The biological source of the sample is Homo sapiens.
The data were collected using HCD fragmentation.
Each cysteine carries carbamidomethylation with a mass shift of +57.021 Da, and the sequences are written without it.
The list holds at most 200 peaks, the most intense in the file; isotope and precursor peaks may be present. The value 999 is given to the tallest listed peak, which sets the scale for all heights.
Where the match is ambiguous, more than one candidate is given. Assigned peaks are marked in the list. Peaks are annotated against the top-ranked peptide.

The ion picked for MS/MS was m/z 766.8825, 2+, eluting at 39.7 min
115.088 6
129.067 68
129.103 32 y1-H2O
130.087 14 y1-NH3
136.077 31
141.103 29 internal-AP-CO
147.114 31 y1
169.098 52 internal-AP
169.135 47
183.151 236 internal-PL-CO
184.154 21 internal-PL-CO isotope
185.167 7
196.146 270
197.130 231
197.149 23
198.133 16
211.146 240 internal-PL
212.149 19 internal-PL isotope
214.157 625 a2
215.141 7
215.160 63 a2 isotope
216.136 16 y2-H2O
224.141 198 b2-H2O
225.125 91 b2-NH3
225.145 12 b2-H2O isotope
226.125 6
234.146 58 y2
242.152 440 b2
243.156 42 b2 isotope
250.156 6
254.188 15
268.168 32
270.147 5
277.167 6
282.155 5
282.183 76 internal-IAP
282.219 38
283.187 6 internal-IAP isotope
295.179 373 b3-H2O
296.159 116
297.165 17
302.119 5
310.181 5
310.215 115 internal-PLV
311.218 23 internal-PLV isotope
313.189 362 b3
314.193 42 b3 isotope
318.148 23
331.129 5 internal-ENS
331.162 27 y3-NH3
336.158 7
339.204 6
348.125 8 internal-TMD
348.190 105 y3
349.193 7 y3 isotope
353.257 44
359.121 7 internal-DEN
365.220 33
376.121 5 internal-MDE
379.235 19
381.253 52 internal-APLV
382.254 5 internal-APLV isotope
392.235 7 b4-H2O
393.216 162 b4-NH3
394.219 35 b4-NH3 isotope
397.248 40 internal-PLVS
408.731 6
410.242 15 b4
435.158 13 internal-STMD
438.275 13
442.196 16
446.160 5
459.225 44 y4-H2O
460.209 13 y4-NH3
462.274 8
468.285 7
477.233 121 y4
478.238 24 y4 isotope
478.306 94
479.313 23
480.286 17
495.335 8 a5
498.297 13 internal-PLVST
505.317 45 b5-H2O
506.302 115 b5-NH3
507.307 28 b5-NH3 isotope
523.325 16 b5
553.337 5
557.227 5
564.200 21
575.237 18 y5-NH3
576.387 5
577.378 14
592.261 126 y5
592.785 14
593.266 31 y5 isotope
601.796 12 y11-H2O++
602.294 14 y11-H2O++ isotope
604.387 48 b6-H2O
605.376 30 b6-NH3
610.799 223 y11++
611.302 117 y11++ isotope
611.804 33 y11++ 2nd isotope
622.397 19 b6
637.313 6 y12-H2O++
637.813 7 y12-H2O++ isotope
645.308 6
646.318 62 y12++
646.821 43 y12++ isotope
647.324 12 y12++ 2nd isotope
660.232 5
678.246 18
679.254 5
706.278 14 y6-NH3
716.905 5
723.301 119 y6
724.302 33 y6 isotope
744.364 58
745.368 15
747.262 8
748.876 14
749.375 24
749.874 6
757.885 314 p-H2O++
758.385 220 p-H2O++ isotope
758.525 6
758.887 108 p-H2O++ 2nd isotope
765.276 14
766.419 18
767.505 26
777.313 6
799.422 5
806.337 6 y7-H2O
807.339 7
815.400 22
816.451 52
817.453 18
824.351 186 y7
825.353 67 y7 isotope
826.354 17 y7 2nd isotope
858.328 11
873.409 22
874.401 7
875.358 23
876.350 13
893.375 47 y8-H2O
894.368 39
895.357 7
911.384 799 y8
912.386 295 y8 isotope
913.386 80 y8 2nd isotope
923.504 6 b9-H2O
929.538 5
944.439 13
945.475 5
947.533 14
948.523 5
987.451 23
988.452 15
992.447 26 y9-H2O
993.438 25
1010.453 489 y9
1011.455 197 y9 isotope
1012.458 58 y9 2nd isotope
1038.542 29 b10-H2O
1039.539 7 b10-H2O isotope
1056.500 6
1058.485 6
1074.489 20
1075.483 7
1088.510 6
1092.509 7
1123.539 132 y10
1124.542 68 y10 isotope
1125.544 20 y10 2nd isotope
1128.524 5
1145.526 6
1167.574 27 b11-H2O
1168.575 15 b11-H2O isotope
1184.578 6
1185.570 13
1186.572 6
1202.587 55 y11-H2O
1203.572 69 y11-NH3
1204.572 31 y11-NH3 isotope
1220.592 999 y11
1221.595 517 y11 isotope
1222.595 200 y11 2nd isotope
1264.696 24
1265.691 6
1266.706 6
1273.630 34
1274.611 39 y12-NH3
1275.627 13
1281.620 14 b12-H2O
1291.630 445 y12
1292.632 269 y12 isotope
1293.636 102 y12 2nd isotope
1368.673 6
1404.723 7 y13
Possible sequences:
* QIAPLVSTMDENSK - high
Modified residues: none
Mass error: -3.1 ppm
Backbone bonds with an ion: 13 of 13
Measured neutral mass: 1531.750 Da